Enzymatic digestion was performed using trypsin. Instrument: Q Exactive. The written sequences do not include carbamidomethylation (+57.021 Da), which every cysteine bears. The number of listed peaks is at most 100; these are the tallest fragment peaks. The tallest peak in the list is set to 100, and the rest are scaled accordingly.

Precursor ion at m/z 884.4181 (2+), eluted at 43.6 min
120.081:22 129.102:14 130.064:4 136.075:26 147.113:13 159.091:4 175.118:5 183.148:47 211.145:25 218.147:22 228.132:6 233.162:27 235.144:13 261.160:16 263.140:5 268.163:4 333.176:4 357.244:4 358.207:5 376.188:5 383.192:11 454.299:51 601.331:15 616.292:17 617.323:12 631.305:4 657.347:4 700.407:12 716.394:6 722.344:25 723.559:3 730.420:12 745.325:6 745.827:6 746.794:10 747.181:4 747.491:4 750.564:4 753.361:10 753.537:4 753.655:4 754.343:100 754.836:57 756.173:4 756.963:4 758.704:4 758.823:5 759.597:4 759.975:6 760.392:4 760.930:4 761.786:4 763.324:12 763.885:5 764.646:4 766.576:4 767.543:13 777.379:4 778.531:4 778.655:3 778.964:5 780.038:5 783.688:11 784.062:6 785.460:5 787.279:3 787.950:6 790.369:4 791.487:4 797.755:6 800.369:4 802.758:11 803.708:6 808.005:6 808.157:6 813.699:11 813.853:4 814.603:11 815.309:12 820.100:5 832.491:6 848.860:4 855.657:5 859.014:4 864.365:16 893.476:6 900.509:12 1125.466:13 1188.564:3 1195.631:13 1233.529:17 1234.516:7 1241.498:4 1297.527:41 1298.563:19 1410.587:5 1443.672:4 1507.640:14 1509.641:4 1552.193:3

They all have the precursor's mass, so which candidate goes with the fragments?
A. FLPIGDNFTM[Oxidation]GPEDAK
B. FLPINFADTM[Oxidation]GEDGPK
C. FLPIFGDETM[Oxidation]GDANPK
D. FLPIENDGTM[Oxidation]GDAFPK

Option A: FLPIGDNFTM[Oxidation]GPEDAK.

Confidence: secure, 99%
Fragment matches: [(120.081, "immonium F"), (129.102, "y1-H2O"), (147.113, "y1"), (218.147, "y2"), (233.162, "a2"), (261.160, "b2"), (268.163, "PIG internal"), (333.176, "y3"), (358.207, "b3"), (383.192, "PIGD internal"), (616.292, "y6"), (745.325, "y7-H2O"), (745.827, "y14-NH3^2"), (754.343, "y14^2"), (763.324, "y7"), (800.369, "y8-CH4SO"), (864.365, "y8"), (1125.466, "y10"), (1233.529, "y12-CH4SO"), (1297.527, "y12"), (1410.587, "y13"), (1443.672, "y14-CH4SO"), (1507.640, "y14")]